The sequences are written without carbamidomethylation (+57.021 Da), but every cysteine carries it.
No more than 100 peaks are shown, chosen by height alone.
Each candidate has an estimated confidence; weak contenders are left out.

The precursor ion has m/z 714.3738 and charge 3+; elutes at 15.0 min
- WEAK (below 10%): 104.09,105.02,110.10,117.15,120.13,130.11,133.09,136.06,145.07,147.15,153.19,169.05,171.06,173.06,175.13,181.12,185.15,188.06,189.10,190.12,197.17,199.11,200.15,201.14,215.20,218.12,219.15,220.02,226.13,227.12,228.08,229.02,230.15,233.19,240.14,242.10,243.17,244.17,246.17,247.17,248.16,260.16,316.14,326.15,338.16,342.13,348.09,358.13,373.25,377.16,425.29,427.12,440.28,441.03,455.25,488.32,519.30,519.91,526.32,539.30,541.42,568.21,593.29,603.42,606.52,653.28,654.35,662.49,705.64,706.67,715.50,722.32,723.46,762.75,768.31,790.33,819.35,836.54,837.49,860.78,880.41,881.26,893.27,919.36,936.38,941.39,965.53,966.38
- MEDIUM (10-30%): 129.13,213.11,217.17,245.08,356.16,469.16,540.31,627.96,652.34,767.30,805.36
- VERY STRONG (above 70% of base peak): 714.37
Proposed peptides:
1) KFDVSIDMPDLLDINHLR, 90%
2) KDFVSIDMPDLLDINHLR, 5%
The peaks leave doubt about the order of one residue pair.
Mods: none | Molecular formula: C95H153N25O29S | Mass error: +0.4 ppm | Cleavages seen: 8 of 17 | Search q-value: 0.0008 | Measured neutral mass: 2140.100 Da
Annotation, assuming the first:
- y1, 175.13
- y3, 425.29
- y3++, 213.11
- y4, 539.30
- y5, 652.34
- y6, 767.30
- y7, 880.41
- y10++, 603.42
- b7, 805.36
- b8, 936.38
- b8++, 469.16
- b8-NH3, 919.36
- a2, 248.16
- Imm-M, 104.09
- Imm-H, 110.10
- Imm-F, 120.13
- y5 13C, 653.28
- y6 13C, 768.31
- y7 13C, 881.26

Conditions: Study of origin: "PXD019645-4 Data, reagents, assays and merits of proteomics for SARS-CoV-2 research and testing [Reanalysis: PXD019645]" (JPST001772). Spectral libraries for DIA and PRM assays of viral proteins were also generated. The enzyme used for digestion was trypsin. Run on Orbitrap Fusion Lumos. Fragment masses are of low resolution, good to about 0.5 m/z.